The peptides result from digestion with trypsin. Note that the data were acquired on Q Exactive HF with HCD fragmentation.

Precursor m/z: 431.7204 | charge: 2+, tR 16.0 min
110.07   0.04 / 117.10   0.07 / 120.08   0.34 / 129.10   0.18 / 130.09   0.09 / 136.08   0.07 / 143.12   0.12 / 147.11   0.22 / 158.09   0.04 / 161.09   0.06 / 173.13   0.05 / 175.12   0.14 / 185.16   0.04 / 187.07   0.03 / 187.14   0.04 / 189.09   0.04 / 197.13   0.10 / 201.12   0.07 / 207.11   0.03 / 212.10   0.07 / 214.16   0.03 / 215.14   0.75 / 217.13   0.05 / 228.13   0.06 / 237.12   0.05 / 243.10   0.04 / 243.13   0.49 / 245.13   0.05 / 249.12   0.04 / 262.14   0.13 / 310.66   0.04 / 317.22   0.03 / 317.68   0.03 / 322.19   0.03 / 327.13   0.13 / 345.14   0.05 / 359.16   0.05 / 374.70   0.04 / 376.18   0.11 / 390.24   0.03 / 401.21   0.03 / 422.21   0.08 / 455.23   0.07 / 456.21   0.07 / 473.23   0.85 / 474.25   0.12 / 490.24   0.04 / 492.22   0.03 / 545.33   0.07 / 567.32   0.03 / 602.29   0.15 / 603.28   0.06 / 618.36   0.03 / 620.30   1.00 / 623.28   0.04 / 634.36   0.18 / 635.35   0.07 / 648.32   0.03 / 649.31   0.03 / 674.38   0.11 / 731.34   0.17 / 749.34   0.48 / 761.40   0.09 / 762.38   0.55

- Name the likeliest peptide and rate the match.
  IEFPNDK (confidence 99%)

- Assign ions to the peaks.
  147.11	y1
262.14	y2
376.18	y3
473.23	y4
237.12	y4(2+)
620.30	y5
310.66	y5(2+)
749.34	y6
243.13	b2
129.10	y1-H2O
130.09	y1-NH3
359.16	y3-NH3
455.23	y4-H2O
456.21	y4-NH3
602.29	y5-H2O
603.28	y5-NH3
731.34	y6-H2O
215.14	a2
212.10	int(PN)
217.13	int(FP-CO)
245.13	int(FP)
327.13	int(PND)
120.08	imm(F)

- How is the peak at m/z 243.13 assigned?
  That peak, m/z 243.13, is b2: the first 2 residues (IE), charge 1+.

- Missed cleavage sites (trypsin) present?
  Missed sites: 0.